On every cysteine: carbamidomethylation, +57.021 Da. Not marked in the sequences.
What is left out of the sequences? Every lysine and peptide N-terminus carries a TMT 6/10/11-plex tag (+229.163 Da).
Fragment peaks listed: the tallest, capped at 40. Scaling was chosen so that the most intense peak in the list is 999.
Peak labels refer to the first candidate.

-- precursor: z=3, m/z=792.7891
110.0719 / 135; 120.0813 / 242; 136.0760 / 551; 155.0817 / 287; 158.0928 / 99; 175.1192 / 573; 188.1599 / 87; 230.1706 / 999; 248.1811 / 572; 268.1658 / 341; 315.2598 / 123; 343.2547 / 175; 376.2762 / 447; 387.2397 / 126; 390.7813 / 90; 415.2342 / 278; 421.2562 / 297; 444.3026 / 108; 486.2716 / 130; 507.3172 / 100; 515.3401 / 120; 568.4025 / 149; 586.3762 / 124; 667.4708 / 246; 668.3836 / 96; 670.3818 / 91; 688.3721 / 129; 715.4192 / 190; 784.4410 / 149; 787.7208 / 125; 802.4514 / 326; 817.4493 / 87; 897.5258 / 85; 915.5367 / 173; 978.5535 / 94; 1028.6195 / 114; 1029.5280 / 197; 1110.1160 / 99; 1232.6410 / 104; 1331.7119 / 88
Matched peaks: 120.0813 F immonium | 158.0928 y1-NH3 | 175.1192 y1 | 230.1706 intact tag | 315.2598 a1 | 343.2547 b1 | 421.2562 y3 | 444.3026 b2 | 515.3401 b3 | 586.3762 b4 | 715.4192 b5 | 784.4410 b6-H2O | 802.4514 b6 | 897.5258 b7-H2O | 915.5367 b7 | 978.5535 b17++ | 1028.6195 b8 | 1232.6410 y11-NH3 | 1331.7119 y12-NH3
Sequence: LTAAESLLVNGSISVRDFVR (very strong, 99%)
Elemental formula: C102[13C]4H179N28[15N]O32
Precursor error: +3.3 ppm
Share of listed intensity explained: 49%
Bond coverage: 10 of 19
Observed mass: 2375.345 Da
Order not fixed by the main ion series: V9-D17, F18-V19

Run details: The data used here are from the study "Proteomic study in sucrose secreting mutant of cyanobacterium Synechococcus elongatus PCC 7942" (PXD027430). This one is from Synechococcus elongatus PCC 7942 = FACHB-805. The sample: strain: PCC 7942. The peptides come from proteins digested with trypsin. Analysis was carried out on Q Exactive HF.